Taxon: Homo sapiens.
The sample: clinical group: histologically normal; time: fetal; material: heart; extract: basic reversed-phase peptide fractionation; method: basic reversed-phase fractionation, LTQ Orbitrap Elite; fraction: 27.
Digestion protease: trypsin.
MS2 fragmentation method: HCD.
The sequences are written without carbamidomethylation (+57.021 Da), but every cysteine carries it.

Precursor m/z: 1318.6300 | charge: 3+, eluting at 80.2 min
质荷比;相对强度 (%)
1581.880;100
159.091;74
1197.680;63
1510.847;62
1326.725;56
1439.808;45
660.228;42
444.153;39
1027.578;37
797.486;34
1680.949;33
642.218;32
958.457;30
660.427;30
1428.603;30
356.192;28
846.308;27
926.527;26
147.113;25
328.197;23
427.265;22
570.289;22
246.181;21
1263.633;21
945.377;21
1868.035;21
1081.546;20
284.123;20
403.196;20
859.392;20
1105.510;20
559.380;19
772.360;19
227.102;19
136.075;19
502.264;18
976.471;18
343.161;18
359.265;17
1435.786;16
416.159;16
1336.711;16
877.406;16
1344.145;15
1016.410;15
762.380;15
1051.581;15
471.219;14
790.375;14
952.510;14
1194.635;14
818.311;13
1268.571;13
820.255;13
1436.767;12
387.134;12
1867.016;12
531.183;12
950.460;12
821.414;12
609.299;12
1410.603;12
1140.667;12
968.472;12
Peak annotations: 147.11 y1 +K, 246.18 y2 +V, 359.27 y3 +L, 559.38 y5 +SI, 660.43 y6 +T, 797.49 y7 +H, 926.53 y8 +E, 1027.58 y9 +T, 1140.67 y10 +L, 1197.68 y11 +G, 1326.73 y12 +Q(deam), 1439.81 y13 +L, 1510.85 y14 +A, 1581.88 y15 +A, 1680.95 y16 +V, 1867.02 y17 +W, 1263.63 y23++, 570.29 b7, 790.38 b9 +GY, 877.41 b10 +S, 976.47 b11 +V, 1105.51 b12 +E, 1268.57 b13 +Y, 1428.60 b14 +C, 609.30 b8-H2O, 772.36 b9-H2O, 859.39 b10-H2O, 958.46 b11-H2O, 1410.60 b14-H2O, 762.38 a9, 227.10 int PE, 284.12 int PEG, 343.16 int GGLD, 387.13 int CPE, 444.15 int CPEG, 531.18 int PEGCS, 660.23 int PEGCSE, 136.08 Y immonium, 159.09 W immonium, 1868.04 y17 isotope
Interpretation: VGAGGLDGYSVEYCPEGCSEWVAALQ(deam)GLTEHTSILVK (prob. 99%)
Elemental formula: C173H265N43O59S2; Calculated monoisotopic mass: 3952.8499 Da; Mass error: +4.6 ppm; Bond coverage: 23 of 36; Protein match: Myosin-binding protein C, cardiac-type (MYBPC3, Q14896); Position in protein: 896-932; Measured neutral mass: 3952.868 Da